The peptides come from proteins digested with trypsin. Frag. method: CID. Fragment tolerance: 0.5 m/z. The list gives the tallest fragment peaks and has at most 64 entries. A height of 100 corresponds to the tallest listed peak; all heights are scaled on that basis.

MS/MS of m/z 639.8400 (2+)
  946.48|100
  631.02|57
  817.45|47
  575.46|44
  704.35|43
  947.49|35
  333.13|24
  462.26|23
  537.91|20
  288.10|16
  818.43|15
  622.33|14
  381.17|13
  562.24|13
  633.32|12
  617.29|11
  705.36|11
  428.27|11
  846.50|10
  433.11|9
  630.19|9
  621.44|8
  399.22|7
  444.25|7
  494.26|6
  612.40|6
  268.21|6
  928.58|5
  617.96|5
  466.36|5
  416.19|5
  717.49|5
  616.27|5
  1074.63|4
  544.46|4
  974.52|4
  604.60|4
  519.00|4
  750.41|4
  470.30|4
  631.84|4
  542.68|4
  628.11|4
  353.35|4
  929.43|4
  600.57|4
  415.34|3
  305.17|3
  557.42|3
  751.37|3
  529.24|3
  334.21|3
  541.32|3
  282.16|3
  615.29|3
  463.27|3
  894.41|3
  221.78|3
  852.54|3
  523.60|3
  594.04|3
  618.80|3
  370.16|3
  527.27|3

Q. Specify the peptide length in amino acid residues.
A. 11 residues long.

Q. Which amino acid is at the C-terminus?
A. K (lysine).

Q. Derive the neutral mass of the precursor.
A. From (m/z − 1.00728) × 2 we get 1277.665 Da.

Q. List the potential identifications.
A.
1. (cam)-FKEIAAEQGTK, strong, 85%
2. anything else, very weak, 15%

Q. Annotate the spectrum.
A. y3-NH3 (288.10); b2 (333.13); y4-NH3 (416.19); y4 (433.11); b3-H2O (444.25); b3 (462.26); b3 isotope (463.27); y10^2+ (537.91); b4-H2O (557.42); y5 (562.24); b4 (575.46); y6-H2O (615.29); y6-NH3 (616.27); prec-H2O^2+ (631.02); y6 (633.32); y7 (704.35); y7 isotope (705.36); b6 (717.49); y8 (817.45); y8 isotope (818.43); b7 (846.50); y9 (946.48); y9 isotope (947.49); b8 (974.52); y10 (1074.63)

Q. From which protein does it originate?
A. Dihydrolipoyllysine-residue acetyltransferase component of pyruvate dehydrogenase complex (pdhC, Q59821), residues 244 to 254 (not unique: other genes encoding it, 3).